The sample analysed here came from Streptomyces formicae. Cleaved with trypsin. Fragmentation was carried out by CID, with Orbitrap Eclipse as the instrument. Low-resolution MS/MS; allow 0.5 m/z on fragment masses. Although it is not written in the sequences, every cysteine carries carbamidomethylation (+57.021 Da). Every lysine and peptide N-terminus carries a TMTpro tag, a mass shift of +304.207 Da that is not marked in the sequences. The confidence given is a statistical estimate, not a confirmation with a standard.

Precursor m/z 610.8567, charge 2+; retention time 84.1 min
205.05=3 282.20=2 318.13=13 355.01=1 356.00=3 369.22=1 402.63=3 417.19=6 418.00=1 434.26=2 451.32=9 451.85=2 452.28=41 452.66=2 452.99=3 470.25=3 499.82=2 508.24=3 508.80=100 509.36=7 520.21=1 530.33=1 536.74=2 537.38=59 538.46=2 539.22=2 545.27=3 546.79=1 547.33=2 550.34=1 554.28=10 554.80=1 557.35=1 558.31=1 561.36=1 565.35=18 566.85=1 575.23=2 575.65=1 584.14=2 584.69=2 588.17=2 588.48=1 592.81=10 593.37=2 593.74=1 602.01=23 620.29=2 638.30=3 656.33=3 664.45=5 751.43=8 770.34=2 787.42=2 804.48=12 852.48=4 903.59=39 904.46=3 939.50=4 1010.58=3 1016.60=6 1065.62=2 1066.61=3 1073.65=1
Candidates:
1. EIGSIVLGE | near certain
Modified residues: only the fixed ones
Calculated monoisotopic mass: 1219.6985 Da
Mass error: +0.3 ppm
Share of listed intensity explained: 24%
Protein match: ATP synthase subunit alpha (atpA, A0A291QG55)
Location: 74-82
Neutral mass: 1219.699 Da
Order not shown by the fragments: E1-I2, G3-I5, G8-E9
Annotated peaks: {"205.05": "y2", "318.13": "y3", "417.19": "y4", "418.00": "y4 isotope", "547.33": "b2", "602.01": "precursor-H2O²⁺", "656.33": "y7-H2O", "804.48": "b5", "903.59": "b6", "904.46": "b6 isotope", "1016.60": "b7"}